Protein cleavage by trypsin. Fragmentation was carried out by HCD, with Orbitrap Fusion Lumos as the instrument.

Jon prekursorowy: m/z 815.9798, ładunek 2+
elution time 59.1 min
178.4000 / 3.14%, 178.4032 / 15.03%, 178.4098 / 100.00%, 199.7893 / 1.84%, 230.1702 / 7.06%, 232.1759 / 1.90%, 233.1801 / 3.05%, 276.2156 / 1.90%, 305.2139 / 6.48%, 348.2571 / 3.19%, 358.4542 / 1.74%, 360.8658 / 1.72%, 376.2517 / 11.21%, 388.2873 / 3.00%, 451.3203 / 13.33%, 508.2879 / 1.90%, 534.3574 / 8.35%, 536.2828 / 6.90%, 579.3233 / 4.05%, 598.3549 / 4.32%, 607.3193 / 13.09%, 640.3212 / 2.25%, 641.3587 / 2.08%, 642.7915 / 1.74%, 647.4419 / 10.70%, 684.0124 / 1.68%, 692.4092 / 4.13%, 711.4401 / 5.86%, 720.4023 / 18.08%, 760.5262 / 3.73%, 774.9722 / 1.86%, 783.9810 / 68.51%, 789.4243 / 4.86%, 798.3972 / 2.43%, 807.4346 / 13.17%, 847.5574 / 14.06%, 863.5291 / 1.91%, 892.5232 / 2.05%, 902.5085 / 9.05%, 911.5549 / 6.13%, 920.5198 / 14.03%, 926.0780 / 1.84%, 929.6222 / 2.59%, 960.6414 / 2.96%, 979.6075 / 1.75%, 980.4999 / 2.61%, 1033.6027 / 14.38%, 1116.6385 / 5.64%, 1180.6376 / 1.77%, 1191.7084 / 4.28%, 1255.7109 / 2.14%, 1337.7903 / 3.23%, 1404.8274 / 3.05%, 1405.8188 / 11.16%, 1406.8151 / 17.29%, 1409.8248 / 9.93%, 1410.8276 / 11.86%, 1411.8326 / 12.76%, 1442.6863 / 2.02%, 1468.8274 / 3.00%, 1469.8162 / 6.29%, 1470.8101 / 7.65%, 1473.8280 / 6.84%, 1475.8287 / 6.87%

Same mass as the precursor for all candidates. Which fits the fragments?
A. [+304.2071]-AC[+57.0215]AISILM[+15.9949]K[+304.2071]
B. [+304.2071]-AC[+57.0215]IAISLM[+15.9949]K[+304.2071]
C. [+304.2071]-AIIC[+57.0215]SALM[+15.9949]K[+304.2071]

Candidate A: [+304.2071]-AC[+57.0215]AISILM[+15.9949]K[+304.2071]. Per candidate, the matched b and y ions number 13 for A, 11 for B and 8 for C.

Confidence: 99%
Assignments: y1+ at 451.3203; y2+ at 598.3549; y3+ at 711.4401; y5+ at 911.5549; y8+ at 1255.7109; b1+ at 376.2517; b2+ at 536.2828; b3+ at 607.3193; b4+ at 720.4023; b5+ at 807.4346; b6+ at 920.5198; b7+ at 1033.6027; b8+ at 1180.6376; y2-CH4SO+ at 534.3574; y3-CH4SO+ at 647.4419; y4-CH4SO+ at 760.5262; y5-CH4SO+ at 847.5574; y6-CH4SO+ at 960.6414; y8-CH4SO+ at 1191.7084; b5-H2O+ at 789.4243; b6-H2O+ at 902.5085; b8-CH4SO+ at 1116.6385; a1+ at 348.2571; a2+ at 508.2879; a3+ at 579.3233; a4+ at 692.4092; a6+ at 892.5232; precursor-CH4SO++ at 783.9810; intact tag at 305.2139